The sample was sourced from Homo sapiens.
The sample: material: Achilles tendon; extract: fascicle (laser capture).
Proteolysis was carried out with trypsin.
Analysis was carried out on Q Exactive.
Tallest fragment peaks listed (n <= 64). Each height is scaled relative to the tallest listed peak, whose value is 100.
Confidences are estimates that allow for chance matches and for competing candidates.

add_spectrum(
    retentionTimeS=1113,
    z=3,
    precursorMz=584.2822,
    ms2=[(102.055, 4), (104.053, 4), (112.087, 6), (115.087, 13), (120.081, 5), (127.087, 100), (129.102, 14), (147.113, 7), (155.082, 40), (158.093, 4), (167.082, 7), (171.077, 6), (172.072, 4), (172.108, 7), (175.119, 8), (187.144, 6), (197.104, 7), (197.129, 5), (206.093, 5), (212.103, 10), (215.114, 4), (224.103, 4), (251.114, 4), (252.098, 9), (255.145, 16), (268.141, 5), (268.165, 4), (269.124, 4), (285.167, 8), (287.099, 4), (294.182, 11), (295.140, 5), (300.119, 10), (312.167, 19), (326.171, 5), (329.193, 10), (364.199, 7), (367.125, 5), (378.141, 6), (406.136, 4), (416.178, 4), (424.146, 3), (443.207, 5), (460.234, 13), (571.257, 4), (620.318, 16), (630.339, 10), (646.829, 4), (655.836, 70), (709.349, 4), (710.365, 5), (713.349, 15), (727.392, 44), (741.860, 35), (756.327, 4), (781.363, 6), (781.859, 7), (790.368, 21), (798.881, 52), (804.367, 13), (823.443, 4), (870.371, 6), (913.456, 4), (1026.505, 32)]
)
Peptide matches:
#1 GPNGDAGRP(ox)GEPGLMGPR | 90%
Theoretical neutral mass: 1749.8217 Da
Mass error: +1.8 ppm
Matched intensity: 78%
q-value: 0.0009
Source protein: Collagen alpha-2(I) chain (COL1A2, P08123)
Measured neutral mass: 1749.825 Da
Assignments:
immonium E: 102.055
immonium M: 104.053
immonium R-NH3: 112.087
a2: 127.087
b2: 155.082
y1-NH3: 158.093
int(P(ox)G): 171.077
int(NG): 172.072
y1: 175.119
int(PN): 212.103
b3-H2O: 251.114
b3-NH3: 252.098
y2-NH3: 255.145
int(PGL): 268.165
b3: 269.124
int(AGR): 285.167
int(NGD): 287.099
int(P(ox)GE): 300.119
y3-NH3: 312.167
y3: 329.193
y7(2+): 364.199
b5-NH3: 424.146
y4-NH3: 443.207
y4: 460.234
y12(2+): 620.318
y6: 630.339
y13-H2O(2+): 646.829
y13(2+): 655.836
y7-NH3: 710.365
y14(2+): 713.349
y7: 727.392
y15(2+): 741.860
y16-NH3(2+): 790.368
y16(2+): 798.881
y9: 913.456
y10: 1026.505